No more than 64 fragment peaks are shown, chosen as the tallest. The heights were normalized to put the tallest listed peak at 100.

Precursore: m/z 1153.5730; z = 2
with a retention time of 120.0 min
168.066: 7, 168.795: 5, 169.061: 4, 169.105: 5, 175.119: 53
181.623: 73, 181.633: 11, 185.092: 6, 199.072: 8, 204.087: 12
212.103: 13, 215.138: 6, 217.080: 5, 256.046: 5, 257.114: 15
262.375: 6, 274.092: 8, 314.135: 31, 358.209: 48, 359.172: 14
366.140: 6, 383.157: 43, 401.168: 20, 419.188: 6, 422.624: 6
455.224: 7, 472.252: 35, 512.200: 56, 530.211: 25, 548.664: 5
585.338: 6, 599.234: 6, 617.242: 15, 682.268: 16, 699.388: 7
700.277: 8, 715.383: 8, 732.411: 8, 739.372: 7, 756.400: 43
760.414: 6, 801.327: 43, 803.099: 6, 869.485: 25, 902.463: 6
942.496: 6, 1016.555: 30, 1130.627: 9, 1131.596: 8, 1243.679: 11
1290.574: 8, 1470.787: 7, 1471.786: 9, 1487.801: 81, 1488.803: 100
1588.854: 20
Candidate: (+27.99)-VEGSESTTPFNLFIGNLNPNK (fairly confident, 90%)
Elemental formula: C102H156N26O35
Monoisotopic mass: 2305.1226 Da
Precursor error: +3.8 ppm
Cleavages seen: 14 of 20
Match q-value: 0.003
Residues the ladder does not order: V1-E2, P9-F10, N11-L12, G15-N16, P19-K21
Assignments: 358.209: y3 +PNK, 472.252: y4 +N, 585.338: y5 +L, 756.400: y7 +GN, 869.485: y8 +I, 1016.555: y9 +F, 1243.679: y11 +NL, 1487.801: y13 +PF, 1588.854: y14 +T, 257.114: b2 +(+27.99)-VE, 314.135: b3 +G, 401.168: b4 +S, 530.211: b5 +E, 617.242: b6 +S, 455.224: y4-NH3, 739.372: y7-NH3, 1470.787: y13-NH3, 383.157: b4-H2O, 512.200: b5-H2O, 599.234: b6-H2O, 700.277: b7-H2O, 801.327: b8-H2O, 199.072: int SE-H2O, 212.103: int NP, 217.080: int SE, 359.172: int PFN, 732.411: int PFNLFI, 1471.786: y13-NH3 isotope, 1488.803: y13 isotope

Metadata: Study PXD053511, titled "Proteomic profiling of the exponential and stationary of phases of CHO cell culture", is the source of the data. Organism of origin: Cricetulus griseus. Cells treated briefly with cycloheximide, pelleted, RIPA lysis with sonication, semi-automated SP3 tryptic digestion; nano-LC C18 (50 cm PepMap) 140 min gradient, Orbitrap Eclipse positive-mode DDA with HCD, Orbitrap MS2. Recorded for this sample: strain: CHO-K1GS (non-antibody producing); material: cell pellet; medium: CD FortiCHO with 4 mM L-glutamine; treatment: cycloheximide before harvest; dose: 100 µg/ml for 5 min; time: 96 h (exponential phase). The peptides result from digestion with trypsin. The instrument was Orbitrap Eclipse, and the fragmentation method was HCD.